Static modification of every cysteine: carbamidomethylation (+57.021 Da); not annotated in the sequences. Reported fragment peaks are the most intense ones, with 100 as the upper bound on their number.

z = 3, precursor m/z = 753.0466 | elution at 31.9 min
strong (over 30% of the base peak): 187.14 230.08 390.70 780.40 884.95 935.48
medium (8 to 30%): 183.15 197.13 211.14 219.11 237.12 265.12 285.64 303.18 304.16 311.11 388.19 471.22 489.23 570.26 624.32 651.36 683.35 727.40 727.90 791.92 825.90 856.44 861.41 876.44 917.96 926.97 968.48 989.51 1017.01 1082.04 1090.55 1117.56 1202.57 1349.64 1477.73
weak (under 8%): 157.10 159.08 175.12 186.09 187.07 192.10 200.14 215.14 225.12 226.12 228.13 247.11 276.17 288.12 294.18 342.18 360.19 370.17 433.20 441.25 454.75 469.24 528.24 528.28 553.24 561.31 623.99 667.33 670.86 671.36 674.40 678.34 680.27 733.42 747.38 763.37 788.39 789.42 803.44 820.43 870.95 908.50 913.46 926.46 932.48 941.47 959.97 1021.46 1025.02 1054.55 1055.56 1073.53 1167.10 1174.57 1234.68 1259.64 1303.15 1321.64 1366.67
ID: (-17.03)-QLYTGEELREFKPLHERE
ID confidence: firm
Also possible: -
Precursor error: +0.2 ppm
Cleavages seen: 15 of 17
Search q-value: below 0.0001
Organism: Aliivibrio salmonicida
Order taken from the database: Q1-L2, R17-E18
Peak annotations: y2 at 304.16 | y3 at 433.20 | y4 at 570.26 | y4^2 at 285.64 | y5 at 683.35 | y5^2 at 342.18 | y6 at 780.40 | y6^2 at 390.70 | y7 at 908.50 | y7^2 at 454.75 | y8 at 1055.56 | y8^2 at 528.28 | y10^2 at 670.86 | y11^2 at 727.40 | y12^2 at 791.92 | y13^2 at 856.44 | y14^2 at 884.95 | y15^2 at 935.48 | y15^3 at 623.99 | y16^2 at 1017.01 | y16^3 at 678.34 | b2 at 225.12 | b3 at 388.19 | b4 at 489.23 | b9 at 1073.53 | b10 at 1202.57 | b11 at 1349.64 | b12 at 1477.73 | y4-NH3 at 553.24 | y6-NH3 at 763.37 | y14-NH3^2 at 876.44 | y15-H2O^2 at 926.46 | y15-NH3^2 at 926.97 | b3-H2O at 370.17 | b4-H2O at 471.22 | b5-H2O at 528.24 | b16-H2O^2 at 968.48 | a2 at 197.13 | a3 at 360.19 | a10 at 1174.57 | a11 at 1321.64 | precursor-NH3^3 at 747.38 | internal-TG at 159.08 | internal-PL-CO at 183.15 | internal-GE at 187.07 | internal-PL at 211.14 | internal-YT-CO at 237.12 | internal-YT-H2O at 247.11 | internal-YT at 265.12 | internal-FK at 276.17 | internal-TGE at 288.12 | internal-REFK at 561.31 | y15^3 13C at 624.32 | y10^2 13C at 671.36 | y11^2 13C at 727.90

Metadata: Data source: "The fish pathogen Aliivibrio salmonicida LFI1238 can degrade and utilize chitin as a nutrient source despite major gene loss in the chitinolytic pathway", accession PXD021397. Taxon: Aliivibrio salmonicida LFI1238. Sample conditions: strain: LFI1238; medium: minimal medium with 1% beta-chitin as sole carbon source; time: mid-exponential phase. Digestion protease: trypsin. Setup: Q Exactive, HCD.